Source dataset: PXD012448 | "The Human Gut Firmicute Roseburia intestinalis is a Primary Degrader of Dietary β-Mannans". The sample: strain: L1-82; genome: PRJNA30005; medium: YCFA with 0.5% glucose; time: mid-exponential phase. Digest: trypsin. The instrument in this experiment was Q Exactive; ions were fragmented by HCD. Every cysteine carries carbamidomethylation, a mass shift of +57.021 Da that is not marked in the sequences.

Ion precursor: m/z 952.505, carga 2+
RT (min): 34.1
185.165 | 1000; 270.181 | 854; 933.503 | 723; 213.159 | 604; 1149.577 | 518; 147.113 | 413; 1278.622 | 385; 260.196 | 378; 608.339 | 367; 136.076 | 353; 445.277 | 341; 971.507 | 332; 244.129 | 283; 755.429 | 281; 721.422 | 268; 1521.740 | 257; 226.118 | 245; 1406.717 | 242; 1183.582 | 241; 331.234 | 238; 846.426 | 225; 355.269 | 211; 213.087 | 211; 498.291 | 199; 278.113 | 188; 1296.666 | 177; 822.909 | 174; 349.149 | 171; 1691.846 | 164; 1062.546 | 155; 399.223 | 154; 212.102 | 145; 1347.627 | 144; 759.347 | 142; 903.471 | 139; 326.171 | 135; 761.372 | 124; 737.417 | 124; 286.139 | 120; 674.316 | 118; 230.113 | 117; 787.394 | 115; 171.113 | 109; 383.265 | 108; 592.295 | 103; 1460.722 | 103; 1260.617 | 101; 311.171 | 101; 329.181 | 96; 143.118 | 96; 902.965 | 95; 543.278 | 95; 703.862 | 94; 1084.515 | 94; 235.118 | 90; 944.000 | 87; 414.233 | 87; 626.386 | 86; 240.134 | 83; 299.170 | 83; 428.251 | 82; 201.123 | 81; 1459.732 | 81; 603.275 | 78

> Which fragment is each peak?
| m/z | ion |
|---|---|
| 147.113 | y1 +K |
| 260.196 | y2 +I |
| 331.234 | y3 +A |
| 445.277 | y4 +N |
| 608.339 | y5 +Y |
| 721.422 | y6 +I |
| 933.503 | y8 +PD |
| 1062.546 | y9 +E |
| 1149.577 | y10 +S |
| 1278.622 | y11 +E |
| 1406.717 | y12 +K |
| 703.862 | y12^2 |
| 1521.740 | y13 +D |
| 761.372 | y13^2 |
| 1691.846 | y15 +GL |
| 846.426 | y15^2 |
| 902.965 | y16^2 +I |
| 213.159 | b2 +VI |
| 270.181 | b3 +G |
| 383.265 | b4 +L |
| 498.291 | b5 +D |
| 626.386 | b6 +K |
| 755.429 | b7 +E |
| 971.507 | b9 +SE |
| 1183.582 | b11 +PD |
| 592.295 | b11^2 |
| 1296.666 | b12 +I |
| 1459.732 | b13 +Y |
| 787.394 | b14^2 +N |
| 822.909 | b15^2 +A |
| 428.251 | y4-NH3 |
| 1260.617 | y11-H2O |
| 737.417 | b7-H2O |
| 185.165 | a2 |
| 355.269 | a4 |
| 143.118 | internal-IG-CO |
| 171.113 | internal-IG |
| 213.087 | internal-PD |
| 244.129 | internal-DK |
| 278.113 | internal-YN |
| 286.139 | internal-GLD |
| 299.170 | internal-NAI |
| 326.171 | internal-PDI |
| 349.149 | internal-YNA |
| 399.223 | internal-IGLD |
| 414.233 | internal-GLDK |
| 603.275 | internal-PDIYN |
| 674.316 | internal-PDIYNA |
| 136.076 | immonium Y |
| 903.471 | y16^2 isotope |

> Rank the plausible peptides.
VIGLDKESEPDIYNAIK (0.99)

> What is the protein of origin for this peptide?
Phosphoenolpyruvate carboxykinase (ATP) (pckA, C7GDF5), residues 283 to 299.

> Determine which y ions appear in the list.
y1, y2, y3, y4, y5, y6, y8, y9, y10, y11, y12, y13, y15 and y16.